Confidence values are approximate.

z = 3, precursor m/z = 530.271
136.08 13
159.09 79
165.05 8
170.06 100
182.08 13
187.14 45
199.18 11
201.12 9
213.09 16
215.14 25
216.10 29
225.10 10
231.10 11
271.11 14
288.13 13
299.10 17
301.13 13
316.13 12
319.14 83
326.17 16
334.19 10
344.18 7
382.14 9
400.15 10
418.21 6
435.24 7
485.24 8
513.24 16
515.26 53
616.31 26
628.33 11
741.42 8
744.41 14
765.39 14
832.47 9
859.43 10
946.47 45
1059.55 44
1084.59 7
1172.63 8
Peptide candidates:
- WETILSDKTPVHY (99%)
Share of listed intensity explained: 68% | Backbone bonds with an ion: 11 of 12 | From protein: Large ribosomal subunit protein bL28m (mrpl-28, O76606) | Residues: 54-66 | Measured neutral mass: 1587.791 Da
Annotated peaks:
m/z 319.14: y2
m/z 159.09: W immonium
m/z 515.26: y4
m/z 946.47: y8
m/z 187.14: int TI-CO
m/z 1059.55: y9
m/z 616.31: y5
m/z 215.14: int TI
m/z 213.09: int ET-H2O
m/z 326.17: int ETI-H2O
m/z 744.41: y6
m/z 136.08: Y immonium
m/z 288.13: a2
m/z 182.08: y1
m/z 301.13: y2-H2O
m/z 316.13: b2
m/z 231.10: int ET
m/z 628.33: y11-H2O++
m/z 334.19: int PVH
m/z 859.43: y7
m/z 201.12: int LS
m/z 1172.63: y10
m/z 344.18: int ETI
m/z 435.24: int TPVH
m/z 418.21: y3

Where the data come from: The sample comes from Caenorhabditis elegans. The sample: strain: syp-4::ha(ie29); gfp::cosa-1(meIs8); genotype: HA-tagged SYP-4, GFP-tagged COSA-1; material: meiotic nuclei from germline; time: young adult (48 hours after L1); medium: peptone-enriched nematode growth medium with E. coli OP50; treatment: bait: anti-HA antibody (SYP-4::HA); extract: anti-HA immunoprecipitation, in-gel digestion. The proteins underwent chymotrypsin digestion.